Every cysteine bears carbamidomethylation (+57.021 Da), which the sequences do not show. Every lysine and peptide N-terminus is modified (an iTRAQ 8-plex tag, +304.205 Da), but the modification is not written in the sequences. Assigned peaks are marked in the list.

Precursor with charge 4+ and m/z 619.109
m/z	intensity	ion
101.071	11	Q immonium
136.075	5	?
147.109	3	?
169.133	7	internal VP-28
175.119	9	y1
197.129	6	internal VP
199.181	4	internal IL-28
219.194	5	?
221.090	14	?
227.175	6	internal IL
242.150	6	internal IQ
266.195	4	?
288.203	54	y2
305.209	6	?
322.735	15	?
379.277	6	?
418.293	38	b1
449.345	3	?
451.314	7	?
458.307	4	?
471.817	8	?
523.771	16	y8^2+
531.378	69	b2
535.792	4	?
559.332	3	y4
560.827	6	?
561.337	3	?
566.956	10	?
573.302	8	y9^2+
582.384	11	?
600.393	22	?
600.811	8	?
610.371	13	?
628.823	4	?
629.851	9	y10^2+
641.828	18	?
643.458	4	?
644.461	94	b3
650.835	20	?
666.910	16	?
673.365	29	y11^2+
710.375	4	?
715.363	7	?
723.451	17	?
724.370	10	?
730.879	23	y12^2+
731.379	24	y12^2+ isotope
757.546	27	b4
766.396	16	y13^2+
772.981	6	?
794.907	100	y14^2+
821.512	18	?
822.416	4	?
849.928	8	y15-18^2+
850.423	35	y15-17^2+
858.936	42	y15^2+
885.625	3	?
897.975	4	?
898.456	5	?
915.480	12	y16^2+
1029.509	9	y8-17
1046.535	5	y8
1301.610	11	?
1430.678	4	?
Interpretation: IILIQGADSLVPQFDRDLR
Posterior probability: 99%
Modified residues: only the fixed ones; Theoretical neutral mass: 2472.4007 Da; Share of listed intensity explained: 68%; Backbone bonds with an ion: 14 of 18; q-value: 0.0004; Source protein: FAD/NAD(P)-binding domain-containing protein (PHATRDRAFT_16430, B7GCT3); Location: 219-237; Taxon: Phaeodactylum tricornutum; Precursor neutral mass: 2472.407 Da; Residues whose order the peaks leave open: P12-D15, R16-D17

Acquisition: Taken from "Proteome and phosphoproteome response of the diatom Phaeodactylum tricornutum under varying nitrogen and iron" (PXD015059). The analysed material came from Phaeodactylum tricornutum. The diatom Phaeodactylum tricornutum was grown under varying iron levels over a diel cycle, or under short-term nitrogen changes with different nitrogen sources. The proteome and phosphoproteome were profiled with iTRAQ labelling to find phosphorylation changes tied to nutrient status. Sample conditions: material: cells. enzyme=trypsin. Instrument for these spectra: LTQ Orbitrap Velos.